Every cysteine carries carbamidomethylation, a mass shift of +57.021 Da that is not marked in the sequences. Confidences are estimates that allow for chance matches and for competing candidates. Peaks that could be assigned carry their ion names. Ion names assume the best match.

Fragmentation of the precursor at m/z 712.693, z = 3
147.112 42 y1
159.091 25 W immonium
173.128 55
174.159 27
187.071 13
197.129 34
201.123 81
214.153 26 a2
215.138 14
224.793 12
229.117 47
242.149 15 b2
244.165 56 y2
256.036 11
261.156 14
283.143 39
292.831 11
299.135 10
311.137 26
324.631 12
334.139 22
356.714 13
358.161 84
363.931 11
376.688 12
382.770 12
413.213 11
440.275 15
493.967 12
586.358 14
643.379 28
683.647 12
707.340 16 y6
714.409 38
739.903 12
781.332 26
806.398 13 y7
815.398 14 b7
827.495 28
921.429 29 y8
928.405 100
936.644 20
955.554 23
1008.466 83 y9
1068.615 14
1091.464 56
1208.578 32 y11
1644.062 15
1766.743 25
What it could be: {"QIWATNTITVSDVDYNAPK": "99%"}
Mods: none
Chemical formula: C95H146N24O32
Explained intensity: 26%
Bond coverage: 9 of 18
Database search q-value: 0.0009
Protein's organism: Caenorhabditis elegans
Measured neutral mass: 2135.057 Da
Residues the ladder does not order: Q1-I2, W3-T7, T9-V10, D14-A17

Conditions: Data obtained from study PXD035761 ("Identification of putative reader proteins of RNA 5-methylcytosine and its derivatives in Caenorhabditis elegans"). The sample material stems from Caenorhabditis elegans. Sample details: material: whole worm lysate, RNA bait pulldown; time: gravid adult; medium: NGM plates with E. coli HB101. Proteolytic enzyme: trypsin. The spectra were recorded on Q Exactive. Multiply charged fragments may be listed at their singly charged m/z, since the data were charge-deconvoluted.